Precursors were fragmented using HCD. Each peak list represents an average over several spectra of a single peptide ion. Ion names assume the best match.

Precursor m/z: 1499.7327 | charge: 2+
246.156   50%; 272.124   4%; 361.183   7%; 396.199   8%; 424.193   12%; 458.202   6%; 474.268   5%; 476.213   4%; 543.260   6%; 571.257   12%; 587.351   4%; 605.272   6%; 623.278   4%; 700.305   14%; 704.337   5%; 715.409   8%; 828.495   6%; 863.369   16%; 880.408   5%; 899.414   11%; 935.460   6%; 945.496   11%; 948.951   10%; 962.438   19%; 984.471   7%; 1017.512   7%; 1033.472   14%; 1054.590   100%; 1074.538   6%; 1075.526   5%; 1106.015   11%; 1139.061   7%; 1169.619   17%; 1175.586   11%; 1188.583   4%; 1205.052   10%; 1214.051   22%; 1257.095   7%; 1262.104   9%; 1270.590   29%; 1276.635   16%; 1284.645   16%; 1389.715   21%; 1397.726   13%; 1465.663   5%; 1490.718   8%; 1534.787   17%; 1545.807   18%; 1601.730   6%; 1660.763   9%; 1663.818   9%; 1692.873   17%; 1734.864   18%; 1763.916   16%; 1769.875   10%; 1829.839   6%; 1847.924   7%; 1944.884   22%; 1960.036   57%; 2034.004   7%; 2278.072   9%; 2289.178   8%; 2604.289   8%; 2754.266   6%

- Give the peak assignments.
  246.156 (y2); 272.124 (b3-H2O); 361.183 (y3); 458.202 (b4-H2O); 474.268 (y4); 476.213 (b4); 587.351 (y5); 605.272 (b5-H2O); 623.278 (b5); 704.337 (b6-H2O); 715.409 (y6); 828.495 (y7); 1017.512 (y17²⁺); 1054.590 (y9); 1139.061 (y20²⁺); 1169.619 (y10); 1188.583 (y21²⁺); 1284.645 (y11); 1397.726 (y12); 1490.718 (parent-H2O²⁺); 1534.787 (y13); 1601.730 (b14); 1663.818 (y14); 1734.864 (y15); 1829.839 (b16); 1847.924 (y16); 1944.884 (b17); 2034.004 (y17)

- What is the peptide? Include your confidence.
  1. STTWFVGADWLAEHIDDPEIQIIDAR [very high, 99%]

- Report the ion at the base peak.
  m/z 1054.590 is labelled y9, which refers to the last 9 residues (PEIQIIDAR), charge 1+.

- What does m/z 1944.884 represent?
  m/z 1944.884, ion b17, the first 17 residues (STTWFVGADWLAEHIDD), charge 1+.

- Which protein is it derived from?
  3-mercaptopyruvate sulfurtransferase (sseA, P31142), residues 2 to 27.

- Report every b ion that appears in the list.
  b4, b5, b14, b16 and b17.